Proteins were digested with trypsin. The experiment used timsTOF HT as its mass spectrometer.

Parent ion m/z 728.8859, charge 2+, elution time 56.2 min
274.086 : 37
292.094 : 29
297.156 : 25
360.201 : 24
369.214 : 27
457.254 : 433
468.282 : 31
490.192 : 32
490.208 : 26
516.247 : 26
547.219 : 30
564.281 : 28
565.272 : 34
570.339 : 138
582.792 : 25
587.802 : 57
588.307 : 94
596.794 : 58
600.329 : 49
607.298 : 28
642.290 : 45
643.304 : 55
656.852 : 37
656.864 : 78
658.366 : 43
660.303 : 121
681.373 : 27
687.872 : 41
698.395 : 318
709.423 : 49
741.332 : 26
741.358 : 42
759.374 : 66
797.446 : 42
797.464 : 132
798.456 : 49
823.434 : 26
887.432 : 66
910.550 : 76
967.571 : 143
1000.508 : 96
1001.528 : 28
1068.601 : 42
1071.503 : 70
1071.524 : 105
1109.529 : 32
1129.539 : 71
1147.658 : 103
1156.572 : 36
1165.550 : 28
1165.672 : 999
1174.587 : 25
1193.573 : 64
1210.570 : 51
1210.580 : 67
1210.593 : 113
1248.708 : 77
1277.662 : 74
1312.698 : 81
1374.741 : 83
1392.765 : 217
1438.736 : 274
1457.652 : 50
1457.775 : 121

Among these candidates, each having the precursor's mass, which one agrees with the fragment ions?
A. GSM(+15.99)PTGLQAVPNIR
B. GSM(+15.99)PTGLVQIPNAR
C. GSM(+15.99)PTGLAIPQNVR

GSM(+15.99)PTGLVQIPNAR (B).

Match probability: 99%
Identified fragments:
274.086  b_3-18
292.094  b_3
360.201  y_3
369.214  internal PTGL
457.254  y_4
468.282  internal PTGLV
490.192  b_5
547.219  b_6
570.339  y_5
642.290  b_7-18
656.852  y_12^2+
660.303  b_7
681.373  y_6-17
698.395  y_6
741.358  b_8-18
759.374  b_8
797.464  y_7
823.434  b_9-64
887.432  b_9
910.550  y_8
967.571  y_9
1000.508  b_10
1068.601  y_10
1147.658  y_11-18
1165.672  y_11
1248.708  y_12-64
1312.698  y_12